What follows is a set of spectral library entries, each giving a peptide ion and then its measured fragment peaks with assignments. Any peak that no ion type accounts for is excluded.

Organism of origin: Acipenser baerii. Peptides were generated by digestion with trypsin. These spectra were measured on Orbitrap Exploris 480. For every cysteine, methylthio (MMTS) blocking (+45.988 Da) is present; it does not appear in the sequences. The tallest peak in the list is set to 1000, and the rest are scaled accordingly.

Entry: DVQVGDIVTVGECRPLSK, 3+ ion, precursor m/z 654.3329
101.071 | 476 imm. Q
187.107 | 961 a(2)
215.105 | 290 b(2)
228.133 | 153 int VQ
286.140 | 166 int GDI
357.213 | 163 int VTVG
385.210 | 113 int VGDI
444.284 | 56 y(4)
568.282 | 142 y(10)^2
749.374 | 240 y(6)
878.422 | 117 y(7)
917.431 | 71 y(8)-18
935.443 | 1000 y(8)
1034.510 | 501 y(9)
1117.549 | 66 y(10)-18
1135.559 | 976 y(10)
1234.628 | 417 y(11)
1519.760 | 153 y(14)
1728.877 | 83 y(16)-18
Match probability: 0.99

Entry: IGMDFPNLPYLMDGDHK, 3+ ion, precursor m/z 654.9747
104.053 | 185 imm. M
110.071 | 87 imm. H
120.081 | 190 imm. F
136.076 | 54 imm. Y
143.118 | 32 a(2)
161.075 | 36 int GM-28
171.112 | 101 b(2)
189.069 | 46 int GM
212.103 | 436 int PN
245.130 | 33 int FP
247.075 | 61 int MD
266.162 | 74 y(2)-18
284.171 | 211 y(2)
304.096 | 152 int GMD
325.187 | 215 int PNL
359.173 | 40 int FPN
374.209 | 64 int LPY
417.181 | 57 b(4)
451.165 | 37 int GMDF
456.223 | 147 y(4)
536.255 | 47 a(5)
564.247 | 73 b(5)
571.248 | 144 y(5)
661.302 | 42 b(6)
684.284 | 52 y(6)-18
702.288 | 270 y(6)
747.351 | 55 a(7)
758.326 | 59 b(7)-17
775.345 | 175 b(7)
797.367 | 46 y(7)-18
815.369 | 265 y(7)
888.430 | 76 b(8)
978.437 | 224 y(8)
1057.479 | 138 y(9)-18
1075.487 | 1000 y(9)
1188.575 | 103 y(10)
1302.608 | 84 y(11)
1382.649 | 39 y(12)-17
1399.670 | 253 y(12)
Match probability: 0.99

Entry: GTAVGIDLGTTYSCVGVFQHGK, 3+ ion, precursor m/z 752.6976
110.071 | 114 imm. H
120.081 | 108 imm. F
136.075 | 203 imm. Y
159.076 | 316 b(2)
204.134 | 127 y(2)
212.102 | 1000 b(3)-18
230.113 | 295 b(3)
286.139 | 342 int GID
341.192 | 287 y(3)
373.209 | 187 int LGTT
385.208 | 90 int VGID
616.320 | 384 y(5)
715.381 | 139 y(6)
772.408 | 663 y(7)
871.475 | 165 y(8)
1020.464 | 289 y(9)
1107.507 | 683 y(10)
1270.568 | 396 y(11)
1371.615 | 349 y(12)
1927.898 | 131 y(18)
Match probability: 0.99

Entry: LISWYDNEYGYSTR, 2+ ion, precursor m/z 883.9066
136.075 | 76 imm. Y
159.091 | 271 imm. W
175.119 | 134 y(1)
199.180 | 567 a(2)
227.173 | 270 b(2)
246.123 | 227 int SW-28
274.119 | 267 int SW
296.193 | 77 b(3)-18
314.208 | 139 b(3)
363.196 | 123 y(3)
437.181 | 67 int SWY
482.277 | 46 b(4)-18
500.284 | 65 b(4)
583.284 | 271 y(5)
746.347 | 375 y(6)
857.373 | 35 y(7)-18
875.381 | 171 y(7)
972.407 | 34 y(8)-17
989.432 | 450 y(8)
1104.459 | 774 y(9)
1267.518 | 1000 y(10)
1453.600 | 253 y(11)
1522.616 | 77 y(12)-18
1540.635 | 760 y(12)
Match probability: 0.99